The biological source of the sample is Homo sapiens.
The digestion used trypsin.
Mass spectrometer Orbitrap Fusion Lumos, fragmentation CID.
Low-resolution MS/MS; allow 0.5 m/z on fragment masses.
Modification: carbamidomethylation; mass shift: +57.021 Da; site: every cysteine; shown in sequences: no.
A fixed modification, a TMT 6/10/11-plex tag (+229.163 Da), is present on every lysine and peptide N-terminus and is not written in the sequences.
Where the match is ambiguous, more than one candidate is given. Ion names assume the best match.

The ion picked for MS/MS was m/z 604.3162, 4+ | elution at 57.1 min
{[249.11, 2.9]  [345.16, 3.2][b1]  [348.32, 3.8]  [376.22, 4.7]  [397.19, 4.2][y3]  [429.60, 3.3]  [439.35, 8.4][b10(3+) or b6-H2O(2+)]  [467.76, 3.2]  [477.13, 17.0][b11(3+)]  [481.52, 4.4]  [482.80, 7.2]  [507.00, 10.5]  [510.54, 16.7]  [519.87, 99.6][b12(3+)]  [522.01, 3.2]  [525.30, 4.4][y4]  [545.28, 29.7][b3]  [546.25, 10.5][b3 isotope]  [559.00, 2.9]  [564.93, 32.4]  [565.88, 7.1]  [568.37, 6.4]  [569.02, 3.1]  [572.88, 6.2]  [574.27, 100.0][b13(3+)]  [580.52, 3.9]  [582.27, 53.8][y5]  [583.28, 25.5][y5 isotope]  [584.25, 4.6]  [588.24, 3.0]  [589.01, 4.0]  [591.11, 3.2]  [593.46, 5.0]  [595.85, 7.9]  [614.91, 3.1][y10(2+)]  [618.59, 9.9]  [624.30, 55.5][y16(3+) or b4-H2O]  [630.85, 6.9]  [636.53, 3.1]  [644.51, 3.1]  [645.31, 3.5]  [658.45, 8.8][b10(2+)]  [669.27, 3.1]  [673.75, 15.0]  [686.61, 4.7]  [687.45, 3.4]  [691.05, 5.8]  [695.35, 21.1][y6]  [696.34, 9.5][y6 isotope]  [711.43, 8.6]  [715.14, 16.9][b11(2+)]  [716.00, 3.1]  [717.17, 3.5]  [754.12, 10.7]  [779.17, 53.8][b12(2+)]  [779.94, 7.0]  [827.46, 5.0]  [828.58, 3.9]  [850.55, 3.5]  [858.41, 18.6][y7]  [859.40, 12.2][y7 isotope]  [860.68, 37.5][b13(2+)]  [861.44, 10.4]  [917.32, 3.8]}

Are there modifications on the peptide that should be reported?
No, nothing to report.

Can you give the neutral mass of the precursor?
That works out to 2413.236 Da: (m/z − 1.00728) × 4.

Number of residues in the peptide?
Length: 19 residues.

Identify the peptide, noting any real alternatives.
DAEPRPPHGELQYLGQIQH
Match confidence: very high, 99%

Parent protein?
Thymidylate synthase (TYMS, P04818), residues 21 to 39.

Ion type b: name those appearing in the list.
b1, b3, b10, b11, b12 and b13.